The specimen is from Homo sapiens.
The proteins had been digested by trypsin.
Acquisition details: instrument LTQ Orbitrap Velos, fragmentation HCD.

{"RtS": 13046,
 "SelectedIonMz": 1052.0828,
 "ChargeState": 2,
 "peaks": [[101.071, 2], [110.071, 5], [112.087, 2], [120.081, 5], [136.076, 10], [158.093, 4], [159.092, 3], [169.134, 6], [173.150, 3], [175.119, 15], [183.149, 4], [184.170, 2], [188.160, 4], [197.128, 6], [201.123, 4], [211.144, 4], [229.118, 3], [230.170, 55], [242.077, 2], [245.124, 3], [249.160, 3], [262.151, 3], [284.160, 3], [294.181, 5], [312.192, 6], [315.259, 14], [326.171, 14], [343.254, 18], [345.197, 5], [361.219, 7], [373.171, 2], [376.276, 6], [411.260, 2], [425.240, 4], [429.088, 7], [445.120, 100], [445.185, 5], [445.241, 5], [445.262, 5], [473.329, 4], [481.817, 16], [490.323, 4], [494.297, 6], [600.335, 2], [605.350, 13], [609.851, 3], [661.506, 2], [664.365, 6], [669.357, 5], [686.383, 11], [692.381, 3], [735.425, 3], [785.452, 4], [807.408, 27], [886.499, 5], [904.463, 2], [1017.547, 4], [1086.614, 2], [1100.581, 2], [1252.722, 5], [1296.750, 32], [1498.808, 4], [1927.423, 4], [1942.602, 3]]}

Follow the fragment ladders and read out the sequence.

The precursor m/z of 1052.0828 at charge 2+ translates to a neutral mass of 2102.151 Da.

The y-ion series, read from the C-terminus, with a start of 19.018 (water plus a proton):
y1 175.119: +156.101 = R
y2 262.151: +87.032 = S
y3 361.219: +99.068 = V
y? 686.383: +325.164 = unidentified residues
y? 785.452: +99.069 = V
y? 886.499: +101.047 = T
y? 1086.614: +200.115 = possibly L/I + S, or T + V (order not shown)
y? 1296.750: +210.136 = possibly L/I + P (order not shown)
y? 1498.808: +202.058 = possibly A + M, or D + S (order not shown)
From the final y ion to the whole peptide (MH+): 604.35 = unidentified residues

The b series goes from the N-terminus, and its starting value is a proton (1.007):
b1 343.254: +342.247 = L/I with the terminal +229.16
b2 490.323: +147.069 = F
b3 605.350: +115.027 = D
b4 692.381: +87.031 = S
b5 807.408: +115.027 = D
b6 904.463: +97.055 = P
b7 1017.547: +113.084 = L/I

From these steps alone: (+229.16)-LFDSDPL<200.115>TV<325.164>VSR. L stands for leucine or isoleucine, which have the same mass.

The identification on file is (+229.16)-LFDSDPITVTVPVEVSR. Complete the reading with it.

TV weighs 200.116, for the gap of 200.115.
PVE weighs 325.164, for the gap of 325.164.
The whole peptide comes to 2102.146 Da, against 2102.151 measured.

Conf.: 99%
Marked peaks:
ion	m/z
immonium R-NH3	112.087
immonium F	120.081
y1-NH3	158.093
y1	175.119
cleaved tag	230.170
y2-NH3	245.124
y2	262.151
internal PIT-H2O	294.181
internal PIT	312.192
a1	315.259
internal DPI	326.171
b1	343.254
y3	361.219
internal PITV	411.260
internal VPVE	425.240
b2	490.323
b3	605.350
y6-NH3	669.357
y6	686.383
b4	692.381
y7	785.452
b5	807.408
y8	886.499
b6	904.463
b7	1017.547
y10	1086.614
b8-H2O	1100.581
y12	1296.750
y14	1498.808